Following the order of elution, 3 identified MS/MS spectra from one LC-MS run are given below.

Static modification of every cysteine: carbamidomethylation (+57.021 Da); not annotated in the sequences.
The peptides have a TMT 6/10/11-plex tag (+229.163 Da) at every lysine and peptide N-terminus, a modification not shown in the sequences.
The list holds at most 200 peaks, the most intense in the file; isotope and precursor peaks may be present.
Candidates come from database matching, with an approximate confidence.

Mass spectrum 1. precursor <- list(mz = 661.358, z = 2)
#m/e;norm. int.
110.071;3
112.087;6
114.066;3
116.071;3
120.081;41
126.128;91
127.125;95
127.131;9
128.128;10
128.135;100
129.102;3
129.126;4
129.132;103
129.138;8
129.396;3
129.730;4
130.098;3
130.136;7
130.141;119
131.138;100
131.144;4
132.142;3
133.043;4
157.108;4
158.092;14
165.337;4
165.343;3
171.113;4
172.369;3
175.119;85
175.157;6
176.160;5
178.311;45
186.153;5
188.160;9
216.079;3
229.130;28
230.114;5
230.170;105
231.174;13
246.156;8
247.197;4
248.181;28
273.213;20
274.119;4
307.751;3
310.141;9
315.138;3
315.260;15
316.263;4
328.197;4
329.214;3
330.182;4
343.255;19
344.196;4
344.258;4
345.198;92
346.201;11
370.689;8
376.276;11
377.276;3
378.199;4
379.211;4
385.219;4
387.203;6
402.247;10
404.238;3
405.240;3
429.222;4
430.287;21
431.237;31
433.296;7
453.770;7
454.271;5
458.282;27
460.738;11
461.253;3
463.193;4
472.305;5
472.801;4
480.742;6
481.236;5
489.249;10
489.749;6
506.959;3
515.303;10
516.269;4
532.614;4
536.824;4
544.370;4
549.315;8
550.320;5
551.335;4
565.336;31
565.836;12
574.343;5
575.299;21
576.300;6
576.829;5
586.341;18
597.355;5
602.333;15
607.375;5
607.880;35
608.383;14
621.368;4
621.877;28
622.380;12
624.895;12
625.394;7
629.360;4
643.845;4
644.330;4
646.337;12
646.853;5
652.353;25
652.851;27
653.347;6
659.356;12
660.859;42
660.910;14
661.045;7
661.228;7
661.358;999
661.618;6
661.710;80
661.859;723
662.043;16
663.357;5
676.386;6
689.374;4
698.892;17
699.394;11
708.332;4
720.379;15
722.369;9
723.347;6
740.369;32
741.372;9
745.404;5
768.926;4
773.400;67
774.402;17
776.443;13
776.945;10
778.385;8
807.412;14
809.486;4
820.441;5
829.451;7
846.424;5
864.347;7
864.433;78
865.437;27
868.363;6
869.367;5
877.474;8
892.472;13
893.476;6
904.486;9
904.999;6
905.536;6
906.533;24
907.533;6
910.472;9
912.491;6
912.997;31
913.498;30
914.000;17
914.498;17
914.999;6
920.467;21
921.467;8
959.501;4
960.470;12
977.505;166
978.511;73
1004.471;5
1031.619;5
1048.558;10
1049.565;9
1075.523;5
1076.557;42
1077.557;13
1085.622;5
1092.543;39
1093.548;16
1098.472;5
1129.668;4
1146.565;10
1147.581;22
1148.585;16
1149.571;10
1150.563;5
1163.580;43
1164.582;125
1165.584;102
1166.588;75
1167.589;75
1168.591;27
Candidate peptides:
* DIGSGNFGVAR | 99%
PTMs: only the fixed ones | Formula: C54[13C]4H93N16[15N]O18 | Bond coverage: 9 of 10 | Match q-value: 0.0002
Fragment assignments:
175.12,y(1)
246.16,y(2)
402.25,y(4)
549.32,y(5)
663.36,y(6)
720.38,y(7)
807.41,y(8)
864.43,y(9)
345.20,b(1)
458.28,b(2)
515.30,b(3)
602.33,b(4)
659.36,b(5)
773.40,b(6)
920.47,b(7)
1076.56,b(9)
157.11,y(1)-H2O
158.09,y(1)-NH3
229.13,y(2)-NH3
328.20,y(3)-NH3
385.22,y(4)-NH3
646.34,y(6)-NH3
846.42,y(9)-H2O
959.50,y(10)-H2O
960.47,b(8)-NH3
430.29,a(2)
574.34,a(4)
745.40,a(6)
892.47,a(7)
1048.56,a(9)
652.35,p-H2O^2
661.36,p^2
171.11,int IG
112.09,imm R-NH3
120.08,imm F
230.17,intact tag
126.13,reporter
127.13,reporter
127.13,reporter
128.13,reporter
128.14,reporter
129.13,reporter
129.13,reporter
129.14,reporter
130.14,reporter
130.14,reporter
131.14,reporter
131.14,reporter
132.14,reporter M+1
231.17,intact tag M+1
346.20,b(1) M+1
550.32,y(5) M+1
652.85,p-H2O^2 M+1
653.35,p-H2O^2 M+2
661.86,p^2 M+1
774.40,b(6) M+1
865.44,y(9) M+1
893.48,a(7) M+1
921.47,b(7) M+1
1049.57,a(9) M+1
1077.56,b(9) M+1

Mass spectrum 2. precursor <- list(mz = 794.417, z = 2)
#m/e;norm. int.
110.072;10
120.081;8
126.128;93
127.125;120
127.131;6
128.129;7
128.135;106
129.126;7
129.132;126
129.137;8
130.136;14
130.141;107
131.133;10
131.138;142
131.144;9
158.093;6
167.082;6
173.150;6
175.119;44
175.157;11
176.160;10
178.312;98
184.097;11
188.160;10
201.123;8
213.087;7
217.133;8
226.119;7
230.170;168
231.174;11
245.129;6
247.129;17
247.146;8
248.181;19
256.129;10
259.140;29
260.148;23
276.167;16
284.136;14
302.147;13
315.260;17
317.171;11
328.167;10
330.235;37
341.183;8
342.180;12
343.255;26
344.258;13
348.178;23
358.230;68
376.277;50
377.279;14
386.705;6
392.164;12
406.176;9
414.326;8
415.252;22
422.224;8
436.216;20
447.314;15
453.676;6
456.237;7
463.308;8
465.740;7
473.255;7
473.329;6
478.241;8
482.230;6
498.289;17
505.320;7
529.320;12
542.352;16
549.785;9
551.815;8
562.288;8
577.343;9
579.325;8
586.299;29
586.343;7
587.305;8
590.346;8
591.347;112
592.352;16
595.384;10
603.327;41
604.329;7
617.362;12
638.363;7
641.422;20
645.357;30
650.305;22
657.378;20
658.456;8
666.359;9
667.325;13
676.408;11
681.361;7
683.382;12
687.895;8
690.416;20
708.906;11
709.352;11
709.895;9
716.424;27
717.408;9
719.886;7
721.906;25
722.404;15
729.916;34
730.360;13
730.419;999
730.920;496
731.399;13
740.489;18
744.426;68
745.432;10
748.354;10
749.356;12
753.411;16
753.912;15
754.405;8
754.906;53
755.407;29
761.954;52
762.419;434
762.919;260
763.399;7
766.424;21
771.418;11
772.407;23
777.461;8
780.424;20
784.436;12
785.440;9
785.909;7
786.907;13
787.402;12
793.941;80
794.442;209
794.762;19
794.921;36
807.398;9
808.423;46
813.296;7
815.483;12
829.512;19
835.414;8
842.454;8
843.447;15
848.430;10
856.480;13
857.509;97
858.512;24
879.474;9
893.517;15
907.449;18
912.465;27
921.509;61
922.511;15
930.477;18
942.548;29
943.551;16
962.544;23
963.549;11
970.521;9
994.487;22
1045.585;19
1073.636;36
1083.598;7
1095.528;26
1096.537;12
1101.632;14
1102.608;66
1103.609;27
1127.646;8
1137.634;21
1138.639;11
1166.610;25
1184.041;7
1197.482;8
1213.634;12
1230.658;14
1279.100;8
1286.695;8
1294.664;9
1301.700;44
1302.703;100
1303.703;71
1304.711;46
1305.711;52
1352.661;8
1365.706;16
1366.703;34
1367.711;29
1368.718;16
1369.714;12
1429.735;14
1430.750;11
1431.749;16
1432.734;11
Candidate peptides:
* QGM(ox)FVIPFM(ox)TR | 90%
PTMs: oxidation on M3 and oxidation on M9 | Formula: C69[13C]4H115N16[15N]O18S2 | Bond coverage: 8 of 10 | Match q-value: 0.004
Fragment assignments:
175.12,y(1)
276.17,y(2)
667.33,y(5)
879.47,y(7)
358.23,b(1)
415.25,b(2)
562.29,b(3)
709.35,b(4)
808.42,b(5)
921.51,b(6)
158.09,y(1)-NH3
259.14,y(2)-NH3
406.18,y(3)-NH3
603.33,y(5)-CH4SO
815.48,y(7)-CH4SO
962.54,y(8)-CH4SO
1166.61,y(10)-CH4SO
498.29,b(3)-CH4SO
645.36,b(4)-CH4SO
744.43,b(5)-CH4SO
857.51,b(6)-CH4SO
1101.63,b(8)-CH4SO
1294.66,b(9)-H2O
330.24,a(1)
681.36,a(4)
893.52,a(6)
762.42,p-CH4SO^2
785.91,p-NH3^2
120.08,imm F
230.17,intact tag
126.13,reporter
127.13,reporter
127.13,reporter
128.13,reporter
128.14,reporter
129.13,reporter
129.13,reporter
129.14,reporter
130.14,reporter
130.14,reporter
131.13,reporter
131.14,reporter
131.14,reporter
231.17,intact tag M+1
604.33,y(5)-CH4SO M+1
745.43,b(5)-CH4SO M+1
762.92,p-CH4SO^2 M+1
858.51,b(6)-CH4SO M+1
922.51,b(6) M+1
963.55,y(8)-CH4SO M+1

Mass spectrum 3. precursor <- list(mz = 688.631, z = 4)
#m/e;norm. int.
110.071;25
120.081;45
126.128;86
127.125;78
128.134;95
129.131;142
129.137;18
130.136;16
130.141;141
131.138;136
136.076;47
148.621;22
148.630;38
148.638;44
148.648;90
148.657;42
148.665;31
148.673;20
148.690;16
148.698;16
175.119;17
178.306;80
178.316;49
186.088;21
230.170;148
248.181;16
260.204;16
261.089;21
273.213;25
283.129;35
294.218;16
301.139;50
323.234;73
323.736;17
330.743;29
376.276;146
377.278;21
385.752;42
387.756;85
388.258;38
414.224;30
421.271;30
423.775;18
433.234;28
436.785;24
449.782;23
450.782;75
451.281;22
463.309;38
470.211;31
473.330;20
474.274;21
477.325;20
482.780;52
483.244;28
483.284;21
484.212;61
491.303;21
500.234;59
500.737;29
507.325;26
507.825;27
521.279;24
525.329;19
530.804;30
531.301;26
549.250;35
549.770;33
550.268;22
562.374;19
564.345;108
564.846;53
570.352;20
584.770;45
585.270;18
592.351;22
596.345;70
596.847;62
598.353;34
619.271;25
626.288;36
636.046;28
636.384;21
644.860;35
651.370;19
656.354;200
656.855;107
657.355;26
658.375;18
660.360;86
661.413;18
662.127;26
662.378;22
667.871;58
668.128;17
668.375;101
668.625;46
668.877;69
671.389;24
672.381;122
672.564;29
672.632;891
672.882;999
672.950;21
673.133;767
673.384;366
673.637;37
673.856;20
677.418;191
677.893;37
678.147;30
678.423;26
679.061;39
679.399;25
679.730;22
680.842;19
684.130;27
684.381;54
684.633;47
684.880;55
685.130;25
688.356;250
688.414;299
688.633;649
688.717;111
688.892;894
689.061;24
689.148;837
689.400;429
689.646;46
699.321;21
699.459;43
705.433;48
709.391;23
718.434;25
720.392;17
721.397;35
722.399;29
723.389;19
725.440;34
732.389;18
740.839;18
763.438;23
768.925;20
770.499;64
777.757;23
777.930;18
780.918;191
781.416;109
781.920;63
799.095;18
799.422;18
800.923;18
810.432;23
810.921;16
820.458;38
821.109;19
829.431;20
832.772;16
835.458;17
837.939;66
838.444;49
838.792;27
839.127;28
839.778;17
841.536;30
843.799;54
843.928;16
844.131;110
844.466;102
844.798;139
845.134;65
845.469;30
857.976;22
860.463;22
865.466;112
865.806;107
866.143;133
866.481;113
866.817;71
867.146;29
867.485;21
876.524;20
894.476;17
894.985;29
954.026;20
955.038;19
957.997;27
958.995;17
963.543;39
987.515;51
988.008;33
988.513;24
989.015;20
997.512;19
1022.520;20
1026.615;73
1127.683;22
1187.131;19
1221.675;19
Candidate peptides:
* KTM(ox)EINPENSIMDELRK | 90%
PTMs: oxidation on M3 | Formula: C109[13C]12H206N27[15N]3O37S2 | Bond coverage: 9 of 16 | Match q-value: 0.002
Fragment assignments:
376.28,y(1)
323.23,y(3)^2
387.76,y(4)^2
667.87,y(9)^2
732.39,y(10)^2
780.92,y(11)^2
837.94,y(12)^2
894.48,y(13)^2
294.22,b(1)^2
482.78,b(4)^2
596.35,b(6)^2
709.39,b(8)^2
723.39,y(10)-H2O^2
829.43,y(12)-NH3^2
530.80,b(5)-NH3^2
1127.68,b(6)-CH4SO
800.92,b(10)-H2O^2
672.63,p-CH4SO^4
684.13,p-H2O^4
684.38,p-NH3^4
688.63,p^4
230.17,intact tag
126.13,reporter
127.13,reporter
128.13,reporter
129.13,reporter
129.14,reporter
130.14,reporter
130.14,reporter
131.14,reporter
323.74,y(3)^2 M+1
377.28,y(1) M+1
388.26,y(4)^2 M+1
483.28,b(4)^2 M+1
531.30,b(5)-NH3^2 M+1
596.85,b(6)^2 M+1
672.88,p-CH4SO^4 M+1
673.13,p-CH4SO^4 M+2
673.38,p-CH4SO^4 M+3
684.63,p-NH3^4 M+1
684.88,p-NH3^4 M+2
685.13,p-NH3^4 M+3
781.42,y(11)^2 M+1
781.92,y(11)^2 M+2
838.44,y(12)^2 M+1
894.99,y(13)^2 M+1

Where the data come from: Sample organism: Arabidopsis thaliana. The sample: strain: Col-4; material: seedlings; genotype: wild type; medium: half-strength Murashige and Skoog, 1% sucrose, agar; fraction: 5. Digest: trypsin. MS instrument: Orbitrap Fusion Lumos | fragmentation: HCD.